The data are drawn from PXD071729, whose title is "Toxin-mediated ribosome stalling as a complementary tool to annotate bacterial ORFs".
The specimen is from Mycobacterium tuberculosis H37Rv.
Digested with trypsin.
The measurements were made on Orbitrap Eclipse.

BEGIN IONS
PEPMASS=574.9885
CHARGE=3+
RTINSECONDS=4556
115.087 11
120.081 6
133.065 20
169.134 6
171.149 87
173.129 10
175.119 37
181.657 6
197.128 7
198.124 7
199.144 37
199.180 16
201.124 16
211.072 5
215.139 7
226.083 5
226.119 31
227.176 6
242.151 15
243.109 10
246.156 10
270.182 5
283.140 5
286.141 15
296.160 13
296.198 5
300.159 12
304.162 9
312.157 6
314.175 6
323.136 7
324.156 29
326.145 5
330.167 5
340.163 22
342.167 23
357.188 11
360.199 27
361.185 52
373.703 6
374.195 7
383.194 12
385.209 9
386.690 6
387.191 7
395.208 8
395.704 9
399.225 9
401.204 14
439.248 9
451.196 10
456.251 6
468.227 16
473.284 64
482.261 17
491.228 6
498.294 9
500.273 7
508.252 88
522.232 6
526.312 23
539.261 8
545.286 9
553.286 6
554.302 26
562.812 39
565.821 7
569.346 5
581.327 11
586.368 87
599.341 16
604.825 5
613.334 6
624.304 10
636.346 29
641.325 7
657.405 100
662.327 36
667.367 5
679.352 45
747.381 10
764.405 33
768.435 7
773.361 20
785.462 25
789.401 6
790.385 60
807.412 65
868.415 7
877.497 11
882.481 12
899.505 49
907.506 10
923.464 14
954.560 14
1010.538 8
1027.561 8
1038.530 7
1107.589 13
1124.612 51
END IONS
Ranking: {"VVADLTPQNQALLNAR": "secure, 99%"}
Modified residues: none
Molecular formula: C74H127N23O24
Precursor error: +0.7 ppm
Explained intensity: 50%
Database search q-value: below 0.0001
Protein match: Malate synthase G (glcB, P9WK17)
Position in protein: 42-57
Neutral mass: 1721.944 Da
Stretches of unproven order: none
Ions assigned:
  657.405 y6
  171.149 a2
  586.368 y5
  473.284 y4
  1124.612 y10
  899.505 y8
  562.812 y10^2
  175.119 y1
  199.144 b2
  226.119 PQ internal
  360.199 y3
  554.302 y10-NH3^2
  785.462 y7
  340.163 PQN internal
  599.341 b6
  199.180 LL-CO internal
  286.141 VAD internal
  401.204 ADLT internal
  1107.589 y10-NH3
  882.481 y8-NH3
  581.327 b6-H2O
  246.156 y2
  243.109 QN internal
  399.225 VADL internal
  385.209 b4
  498.294 b5
  539.261 PQNQA internal
  1010.538 y9-NH3
  1027.561 y9
  768.435 y7-NH3
  198.124 PQ-CO internal
  215.139 LT internal
  197.128 LT-H2O internal
  227.176 LL internal
  613.334 y11^2
  312.157 DLT-H2O internal
  330.167 DLT internal
  604.825 y11-NH3^2
  270.182 b3
  569.346 y5-NH3